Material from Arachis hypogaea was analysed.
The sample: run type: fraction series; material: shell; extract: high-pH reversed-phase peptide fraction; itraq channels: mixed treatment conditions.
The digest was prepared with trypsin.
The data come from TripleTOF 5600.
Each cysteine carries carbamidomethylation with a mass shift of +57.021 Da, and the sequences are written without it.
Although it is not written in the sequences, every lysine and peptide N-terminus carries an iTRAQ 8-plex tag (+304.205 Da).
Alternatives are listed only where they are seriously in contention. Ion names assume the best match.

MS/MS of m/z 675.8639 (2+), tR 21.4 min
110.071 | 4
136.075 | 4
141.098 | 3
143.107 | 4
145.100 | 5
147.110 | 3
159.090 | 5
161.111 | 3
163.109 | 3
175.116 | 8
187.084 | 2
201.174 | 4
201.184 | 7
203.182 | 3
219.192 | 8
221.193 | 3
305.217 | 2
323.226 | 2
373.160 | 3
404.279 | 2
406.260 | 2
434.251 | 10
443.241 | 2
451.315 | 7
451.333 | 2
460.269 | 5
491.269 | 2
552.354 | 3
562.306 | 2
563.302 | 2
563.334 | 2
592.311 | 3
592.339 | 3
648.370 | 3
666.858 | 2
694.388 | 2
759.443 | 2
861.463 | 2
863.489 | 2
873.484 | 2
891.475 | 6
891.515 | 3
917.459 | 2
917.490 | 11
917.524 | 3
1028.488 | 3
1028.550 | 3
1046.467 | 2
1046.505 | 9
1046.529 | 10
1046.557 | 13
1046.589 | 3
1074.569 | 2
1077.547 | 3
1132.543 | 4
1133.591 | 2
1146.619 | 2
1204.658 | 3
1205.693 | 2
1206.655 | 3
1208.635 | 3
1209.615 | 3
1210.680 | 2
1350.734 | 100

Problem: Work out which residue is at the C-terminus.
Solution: Arginine (R).

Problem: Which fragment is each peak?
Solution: y1+ +R at 175.116, y3+ +WV at 460.269, y8+ at 917.490, b1+ +E at 434.251, b2+ +G at 491.269, b6+ at 891.475, b7+ +W at 1077.547, y3-NH3+ at 443.241, a1+ at 406.260, precursor-H2O++ at 666.858, precursor+ at 1350.734, imm. W at 159.090

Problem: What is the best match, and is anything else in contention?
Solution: EGTIGEWVR
Probability: 0.98
Other candidates: none

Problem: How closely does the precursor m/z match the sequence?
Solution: Error -8.4 ppm vs. calculated m/z 675.8696.

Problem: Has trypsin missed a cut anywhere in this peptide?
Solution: No, none.